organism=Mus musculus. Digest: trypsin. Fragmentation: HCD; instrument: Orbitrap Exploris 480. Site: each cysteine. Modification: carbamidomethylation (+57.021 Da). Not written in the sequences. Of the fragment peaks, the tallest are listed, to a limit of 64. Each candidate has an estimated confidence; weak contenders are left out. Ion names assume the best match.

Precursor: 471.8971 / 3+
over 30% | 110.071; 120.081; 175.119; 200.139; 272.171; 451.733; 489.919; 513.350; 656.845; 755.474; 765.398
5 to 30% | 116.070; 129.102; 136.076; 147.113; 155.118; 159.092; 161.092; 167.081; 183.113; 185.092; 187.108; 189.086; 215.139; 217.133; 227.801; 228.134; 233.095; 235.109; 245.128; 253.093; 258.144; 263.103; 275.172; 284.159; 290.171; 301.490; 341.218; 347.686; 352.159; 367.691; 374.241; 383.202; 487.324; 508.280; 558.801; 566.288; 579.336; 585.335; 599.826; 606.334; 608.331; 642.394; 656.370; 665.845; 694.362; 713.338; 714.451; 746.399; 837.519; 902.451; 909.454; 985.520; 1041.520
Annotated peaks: 120.081 immonium F | 129.102 y1-H2O+ | 136.076 immonium Y | 147.113 y1+ | 233.095 a2+ | 258.144 y2-H2O+ | 746.399 y6+ | 909.454 y7+
Peptide: EMPFYINKDEK
ID confidence: favoured
Lower-ranked matches: GAEYFCAQVLQK (outside chance)
More than one peptide fits the precursor and some of the fragments.
Precursor neutral mass: 1412.669 Da